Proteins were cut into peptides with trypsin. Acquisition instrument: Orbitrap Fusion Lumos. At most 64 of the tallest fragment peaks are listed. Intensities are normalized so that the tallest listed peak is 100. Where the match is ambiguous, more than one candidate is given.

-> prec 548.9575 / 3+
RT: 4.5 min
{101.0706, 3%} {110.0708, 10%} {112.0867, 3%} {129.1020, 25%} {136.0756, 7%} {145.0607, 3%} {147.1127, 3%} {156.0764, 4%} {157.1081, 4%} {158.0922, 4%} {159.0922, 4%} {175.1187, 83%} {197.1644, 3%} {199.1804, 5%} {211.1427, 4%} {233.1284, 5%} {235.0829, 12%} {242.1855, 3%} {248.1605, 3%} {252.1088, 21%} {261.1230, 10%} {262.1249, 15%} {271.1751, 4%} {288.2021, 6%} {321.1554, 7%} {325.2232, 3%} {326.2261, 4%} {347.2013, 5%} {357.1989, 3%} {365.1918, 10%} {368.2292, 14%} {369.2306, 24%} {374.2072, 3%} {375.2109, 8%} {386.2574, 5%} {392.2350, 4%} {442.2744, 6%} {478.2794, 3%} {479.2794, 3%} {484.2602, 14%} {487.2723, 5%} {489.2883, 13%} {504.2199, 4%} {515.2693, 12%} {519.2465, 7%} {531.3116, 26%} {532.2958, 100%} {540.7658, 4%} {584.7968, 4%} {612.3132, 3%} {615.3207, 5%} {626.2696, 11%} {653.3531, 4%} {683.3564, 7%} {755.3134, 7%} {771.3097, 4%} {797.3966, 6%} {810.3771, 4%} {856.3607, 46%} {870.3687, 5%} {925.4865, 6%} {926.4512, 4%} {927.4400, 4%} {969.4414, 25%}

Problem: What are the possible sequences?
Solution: NHIILQENAQHATR (99%)

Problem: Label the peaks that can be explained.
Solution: 175.1187 -> y1, 347.2013 -> y3, 484.2602 -> y4, 612.3132 -> y5, 683.3564 -> y6, 797.3966 -> y7, 926.4512 -> y8, 252.1088 -> b2, 365.1918 -> b3, 478.2794 -> b4, 157.1081 -> y1-H2O, 158.0922 -> y1-NH3, 519.2465 -> y9-NH3^2, 235.0829 -> b2-NH3, 101.0706 -> immonium Q, 110.0708 -> immonium H, 112.0867 -> immonium R-NH3

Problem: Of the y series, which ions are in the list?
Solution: y1, y3, y4, y5, y6, y7 and y8.

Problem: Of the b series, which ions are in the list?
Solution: b2, b3 and b4.

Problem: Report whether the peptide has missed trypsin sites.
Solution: None were missed.

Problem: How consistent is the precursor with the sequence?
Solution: The m/z should be 548.9570 in theory, so the error is +0.9 ppm.